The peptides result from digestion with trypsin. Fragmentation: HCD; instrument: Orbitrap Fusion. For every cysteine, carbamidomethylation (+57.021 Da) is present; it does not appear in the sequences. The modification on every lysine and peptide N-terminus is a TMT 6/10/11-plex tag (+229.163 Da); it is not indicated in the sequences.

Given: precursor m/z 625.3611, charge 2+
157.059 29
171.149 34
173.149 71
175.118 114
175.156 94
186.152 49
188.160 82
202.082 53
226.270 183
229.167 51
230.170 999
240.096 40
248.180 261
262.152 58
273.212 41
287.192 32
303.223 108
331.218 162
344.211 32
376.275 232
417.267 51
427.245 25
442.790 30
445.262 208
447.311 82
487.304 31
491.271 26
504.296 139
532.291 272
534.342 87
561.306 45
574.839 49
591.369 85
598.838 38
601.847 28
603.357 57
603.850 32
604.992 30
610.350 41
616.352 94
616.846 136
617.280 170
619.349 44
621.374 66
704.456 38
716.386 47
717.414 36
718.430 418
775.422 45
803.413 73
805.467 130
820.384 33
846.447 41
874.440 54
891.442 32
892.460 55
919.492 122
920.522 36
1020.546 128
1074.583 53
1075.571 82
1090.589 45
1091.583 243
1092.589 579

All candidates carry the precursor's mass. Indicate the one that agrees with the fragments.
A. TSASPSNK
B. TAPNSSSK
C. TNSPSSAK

Selected: C, TNSPSSAK.

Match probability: 99%
Explained peaks: 376.275 is y1, 447.311 is y2, 534.342 is y3, 621.374 is y4, 718.430 is y5, 805.467 is y6, 919.492 is y7, 331.218 is b1, 445.262 is b2, 532.291 is b3, 716.386 is b5, 803.413 is b6, 874.440 is b7, 603.357 is y4-H2O, 427.245 is b2-H2O, 303.223 is a1, 417.267 is a2, 504.296 is a3, 846.447 is a7, 616.352 is parent-H2O++, 616.846 is parent-NH3++, 230.170 is tag ion